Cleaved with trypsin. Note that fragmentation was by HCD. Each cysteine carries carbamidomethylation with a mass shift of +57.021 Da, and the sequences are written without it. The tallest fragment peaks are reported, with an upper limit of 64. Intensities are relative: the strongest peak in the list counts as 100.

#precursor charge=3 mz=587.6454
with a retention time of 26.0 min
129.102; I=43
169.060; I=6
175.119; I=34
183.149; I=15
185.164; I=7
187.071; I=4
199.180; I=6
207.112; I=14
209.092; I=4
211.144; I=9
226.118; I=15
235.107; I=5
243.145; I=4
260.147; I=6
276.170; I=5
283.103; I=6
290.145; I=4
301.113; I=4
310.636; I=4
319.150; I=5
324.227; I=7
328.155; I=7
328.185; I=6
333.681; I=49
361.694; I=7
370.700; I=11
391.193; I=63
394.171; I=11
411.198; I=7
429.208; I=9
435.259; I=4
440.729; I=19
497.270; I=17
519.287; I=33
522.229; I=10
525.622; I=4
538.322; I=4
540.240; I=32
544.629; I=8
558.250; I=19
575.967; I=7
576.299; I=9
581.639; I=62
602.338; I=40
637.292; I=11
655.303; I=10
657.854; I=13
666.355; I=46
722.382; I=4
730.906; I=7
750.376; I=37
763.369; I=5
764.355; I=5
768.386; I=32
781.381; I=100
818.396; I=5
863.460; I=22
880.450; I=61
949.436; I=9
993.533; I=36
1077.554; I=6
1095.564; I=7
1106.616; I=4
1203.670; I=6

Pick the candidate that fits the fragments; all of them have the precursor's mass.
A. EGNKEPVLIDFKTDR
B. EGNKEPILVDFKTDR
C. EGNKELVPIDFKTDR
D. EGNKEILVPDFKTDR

Option B.

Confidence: 99%
Annotation:
169.060 b2-H2O
175.119 y1
183.149 int PI-CO
187.071 b2
211.144 int PI
243.145 int NK
260.147 y4 2+
276.170 int FK
283.103 b3-H2O
290.145 y2
301.113 b3
319.150 b6-H2O 2+
324.227 int PIL
328.155 b6 2+
328.185 int LVD
333.681 y5 2+
391.193 y3
411.198 b4-H2O
429.208 b4
440.729 y7 2+
497.270 y8 2+
519.287 y4
525.622 y13 3+
538.322 int PILVD
540.240 b5-H2O
544.629 y14 3+
558.250 b5
581.639 precursor-H2O 3+
602.338 y10 2+
637.292 b6-H2O
655.303 b6
657.854 y11-H2O 2+
666.355 y5
730.906 y12 2+
750.376 b7-H2O
763.369 y6-H2O
764.355 y6-NH3
768.386 b7
781.381 y6
863.460 b8-H2O
880.450 y7
993.533 y8
1077.554 b10-H2O
1095.564 b10
1106.616 y9
1203.670 y10